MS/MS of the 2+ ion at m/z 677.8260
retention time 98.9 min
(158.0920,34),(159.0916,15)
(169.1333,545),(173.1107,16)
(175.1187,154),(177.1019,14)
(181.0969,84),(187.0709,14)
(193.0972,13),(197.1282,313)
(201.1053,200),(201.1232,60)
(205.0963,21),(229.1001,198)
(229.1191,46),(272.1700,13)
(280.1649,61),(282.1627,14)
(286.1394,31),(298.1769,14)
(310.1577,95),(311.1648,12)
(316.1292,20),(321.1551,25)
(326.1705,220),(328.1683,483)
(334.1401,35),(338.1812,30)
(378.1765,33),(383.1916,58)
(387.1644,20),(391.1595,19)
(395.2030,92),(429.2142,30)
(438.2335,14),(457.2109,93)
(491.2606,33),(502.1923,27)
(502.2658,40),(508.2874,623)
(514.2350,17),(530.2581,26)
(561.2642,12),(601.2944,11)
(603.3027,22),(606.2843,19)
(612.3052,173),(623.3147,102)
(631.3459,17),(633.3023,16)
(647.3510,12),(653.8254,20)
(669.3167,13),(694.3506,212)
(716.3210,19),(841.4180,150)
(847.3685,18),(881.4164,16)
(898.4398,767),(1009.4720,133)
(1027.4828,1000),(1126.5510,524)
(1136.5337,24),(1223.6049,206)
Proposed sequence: MPVEGFADLGYR (99%)
Modified residues: none
Elemental formula: C61H91N15O18S
Monoisotopic mass: 1353.6387 Da
Cleavages seen: 11 of 11
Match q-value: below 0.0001
Taxon: Ruegeria pomeroyi
Order not shown by the fragments: none
Peak assignments: 175.12 is y1, 338.18 is y2, 395.20 is y3, 508.29 is y4, 623.31 is y5, 694.35 is y6, 841.42 is y7, 898.44 is y8, 1027.48 is y9, 1126.55 is y10, 1223.60 is y11, 612.31 is y11^2, 229.10 is b2, 328.17 is b3, 457.21 is b4, 514.24 is b5, 847.37 is b8, 158.09 is y1-NH3, 321.16 is y2-NH3, 378.18 is y3-NH3, 491.26 is y4-NH3, 606.28 is y5-NH3, 881.42 is y8-NH3, 1009.47 is y9-H2O, 603.30 is y11-H2O^2, 310.16 is b3-H2O, 201.11 is a2, 429.21 is a4, 669.32 is parent-NH3^2, 169.13 is int. PV-CO, 177.10 is int. GF-CO, 187.07 is int. EG, 197.13 is int. PV, 201.12 is int. VE-CO, 205.10 is int. GF, 229.12 is int. VE, 286.14 is int. VEG, 316.13 is int. EGF-H2O, 326.17 is int. PVE, 334.14 is int. EGF, 383.19 is int. PVEG, 391.16 is int. GFAD, 530.26 is int. PVEGF, 601.29 is int. PVEGFA

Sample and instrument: Organisms in this study: Alteromonas macleodii and Ruegeria pomeroyi DSS-3. The sample: strain: DSS-3; material: cells; medium: acetate. Digestion enzyme: trypsin. Measurements were performed with Orbitrap Fusion as the instrument.